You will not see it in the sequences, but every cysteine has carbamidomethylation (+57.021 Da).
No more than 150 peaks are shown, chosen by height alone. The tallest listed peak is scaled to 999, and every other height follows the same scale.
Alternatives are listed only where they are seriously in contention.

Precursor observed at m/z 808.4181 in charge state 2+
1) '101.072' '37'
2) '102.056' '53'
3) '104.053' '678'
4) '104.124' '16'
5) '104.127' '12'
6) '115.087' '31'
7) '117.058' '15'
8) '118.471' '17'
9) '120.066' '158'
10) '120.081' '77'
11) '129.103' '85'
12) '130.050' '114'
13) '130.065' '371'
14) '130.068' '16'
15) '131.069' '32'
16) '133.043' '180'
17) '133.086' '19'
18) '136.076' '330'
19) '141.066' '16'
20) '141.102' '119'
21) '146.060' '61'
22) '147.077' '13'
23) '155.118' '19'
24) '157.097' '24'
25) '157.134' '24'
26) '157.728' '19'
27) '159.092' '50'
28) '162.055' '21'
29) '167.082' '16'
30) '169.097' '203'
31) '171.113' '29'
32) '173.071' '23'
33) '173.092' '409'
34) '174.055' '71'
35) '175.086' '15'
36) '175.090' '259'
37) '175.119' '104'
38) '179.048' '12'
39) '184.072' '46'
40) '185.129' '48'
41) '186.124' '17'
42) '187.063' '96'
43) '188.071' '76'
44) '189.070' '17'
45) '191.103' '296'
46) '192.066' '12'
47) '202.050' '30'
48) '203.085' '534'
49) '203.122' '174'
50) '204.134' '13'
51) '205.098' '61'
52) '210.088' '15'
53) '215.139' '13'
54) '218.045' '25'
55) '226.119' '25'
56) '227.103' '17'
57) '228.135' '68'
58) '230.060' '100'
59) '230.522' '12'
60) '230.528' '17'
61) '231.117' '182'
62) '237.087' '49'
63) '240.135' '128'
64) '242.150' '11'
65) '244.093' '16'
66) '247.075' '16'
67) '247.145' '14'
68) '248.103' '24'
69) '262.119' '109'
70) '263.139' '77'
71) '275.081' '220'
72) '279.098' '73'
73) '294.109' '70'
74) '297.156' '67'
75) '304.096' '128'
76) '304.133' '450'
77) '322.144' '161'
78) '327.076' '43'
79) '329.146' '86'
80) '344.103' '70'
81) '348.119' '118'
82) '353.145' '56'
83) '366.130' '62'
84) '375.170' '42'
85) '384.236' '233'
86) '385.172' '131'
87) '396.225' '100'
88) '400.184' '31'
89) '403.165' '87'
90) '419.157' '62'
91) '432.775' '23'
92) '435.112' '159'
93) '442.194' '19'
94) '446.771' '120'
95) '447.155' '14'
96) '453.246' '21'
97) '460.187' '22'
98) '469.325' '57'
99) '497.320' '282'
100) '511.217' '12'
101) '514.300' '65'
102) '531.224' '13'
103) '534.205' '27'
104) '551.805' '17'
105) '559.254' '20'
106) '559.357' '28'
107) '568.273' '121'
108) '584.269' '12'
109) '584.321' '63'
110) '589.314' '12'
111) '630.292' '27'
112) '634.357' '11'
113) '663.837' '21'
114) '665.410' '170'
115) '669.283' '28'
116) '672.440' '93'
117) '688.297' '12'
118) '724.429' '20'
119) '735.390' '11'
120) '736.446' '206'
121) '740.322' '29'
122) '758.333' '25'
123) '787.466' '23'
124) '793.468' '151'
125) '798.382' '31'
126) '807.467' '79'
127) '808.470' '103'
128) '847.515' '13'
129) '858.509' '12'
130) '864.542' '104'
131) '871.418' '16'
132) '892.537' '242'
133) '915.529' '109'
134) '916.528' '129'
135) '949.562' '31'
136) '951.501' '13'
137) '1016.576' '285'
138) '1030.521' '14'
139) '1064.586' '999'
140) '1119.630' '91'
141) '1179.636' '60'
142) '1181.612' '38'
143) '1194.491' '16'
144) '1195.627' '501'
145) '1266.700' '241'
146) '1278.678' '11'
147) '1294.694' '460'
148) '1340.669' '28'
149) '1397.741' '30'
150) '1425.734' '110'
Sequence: LNRLPAAGVGDMVMAT (prob. 99%)
Modifications: none
Chemical formula: C68H118N20O21S2
Precursor error: -0.3 ppm
Explained intensity: 60%
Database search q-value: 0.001
Source protein: Large ribosomal subunit protein uL14 (Rpl23, P62830)
Location: 49-64
Cleavage: one end was not made by the enzyme
Residues whose order the peaks leave open: L1-N2, P5-A6
Assignments:
  1064.586 b(11)+
  104.053 immonium M
  203.085 int. MA
  1195.627 b(12)+
  1294.694 b(13)+
  304.133 y(3)-H2O+
  173.092 y(2)-H2O+
  191.103 y(2)+
  497.320 b(4)+
  175.090 int. MA-CO
  892.537 b(9)+
  1266.700 a(13)+
  384.236 b(3)+
  736.446 b(7)+
  169.097 int. PA
  231.117 int. MV
  203.122 int. MV-CO
  665.410 b(6)+
  322.144 y(3)+
  120.066 y(1)+
  793.468 b(8)+
  240.135 int. PAA
  304.096 int. GDM
  446.771 b(9)++
  141.102 int. PA-CO
  1425.734 b(14)+
  864.542 a(9)+
  396.225 int. PAAGV
  403.165 int. VGDM
  329.146 int. GVGD
  129.103 int. GV-CO
  228.135 b(2)+
  297.156 int. PAAG
  469.325 a(4)+
  102.056 y(1)-H2O+
  949.562 b(10)+
  1397.741 a(14)+
  157.097 int. GV
  453.246 int. PAAGVG
  247.075 int. DM
  589.314 b(12)-H2O++

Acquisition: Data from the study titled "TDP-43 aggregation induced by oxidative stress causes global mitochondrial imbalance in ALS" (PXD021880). Species of origin: Mus musculus. Digestion was done with trypsin. Data were collected on Q Exactive HF. The software merged each recognised isotope cluster into one peak at charge 1.